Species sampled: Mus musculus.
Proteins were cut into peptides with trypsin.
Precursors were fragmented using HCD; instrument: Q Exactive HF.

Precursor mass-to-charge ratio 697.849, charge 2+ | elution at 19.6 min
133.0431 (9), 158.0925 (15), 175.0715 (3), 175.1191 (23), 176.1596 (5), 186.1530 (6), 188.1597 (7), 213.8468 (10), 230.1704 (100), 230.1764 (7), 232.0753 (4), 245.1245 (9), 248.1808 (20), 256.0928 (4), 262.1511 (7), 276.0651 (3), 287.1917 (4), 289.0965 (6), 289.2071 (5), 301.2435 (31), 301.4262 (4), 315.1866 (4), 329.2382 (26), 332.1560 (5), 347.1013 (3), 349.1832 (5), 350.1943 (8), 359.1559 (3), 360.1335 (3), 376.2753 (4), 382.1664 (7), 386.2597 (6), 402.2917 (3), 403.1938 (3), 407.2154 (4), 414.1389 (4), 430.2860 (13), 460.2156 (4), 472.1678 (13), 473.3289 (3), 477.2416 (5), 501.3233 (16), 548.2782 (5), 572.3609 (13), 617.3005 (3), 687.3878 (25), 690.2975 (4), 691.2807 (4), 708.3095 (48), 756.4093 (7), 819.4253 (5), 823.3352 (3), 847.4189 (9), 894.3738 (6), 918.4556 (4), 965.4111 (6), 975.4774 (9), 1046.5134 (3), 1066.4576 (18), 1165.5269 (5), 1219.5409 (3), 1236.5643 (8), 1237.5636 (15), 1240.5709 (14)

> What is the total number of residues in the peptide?
Residue count: 12.

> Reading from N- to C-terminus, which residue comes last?
Residue: arginine (R).

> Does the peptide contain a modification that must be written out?
Yes, a TMT 6/10/11-plex tag on the N-terminus and carbamidomethylation on C6.

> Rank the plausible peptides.
[TMT6plex]-VTAADC[Carbamidomethyl]AGASSR (prob. 99%)

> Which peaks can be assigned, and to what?
133.0431 = Imm-C(cam) | 158.0925 = y(1)-NH3 | 175.0715 = internal SS | 175.1191 = y(1) | 230.1704 = whole tag | 232.0753 = internal C[Carbamidomethyl]A | 245.1245 = y(2)-NH3 | 262.1511 = y(2) | 276.0651 = internal DC[Carbamidomethyl] | 289.0965 = internal C[Carbamidomethyl]AG | 301.2435 = a(1) | 329.2382 = b(1) | 332.1560 = y(3)-NH3 | 347.1013 = internal ADC[Carbamidomethyl] | 349.1832 = y(3) | 359.1559 = internal TAAD | 360.1335 = internal C[Carbamidomethyl]AGA | 402.2917 = a(2) | 403.1938 = y(4)-NH3 | 430.2860 = b(2) | 460.2156 = y(5)-NH3 | 473.3289 = a(3) | 477.2416 = y(5) | 501.3233 = b(3) | 548.2782 = y(6) | 572.3609 = b(4) | 687.3878 = b(5) | 690.2975 = y(7)-H2O | 691.2807 = y(7)-NH3 | 708.3095 = y(7) | 819.4253 = a(6) | 823.3352 = y(8) | 847.4189 = b(6) | 894.3738 = y(9) | 918.4556 = b(7) | 965.4111 = y(10) | 975.4774 = b(8) | 1046.5134 = b(9) | 1066.4576 = y(11)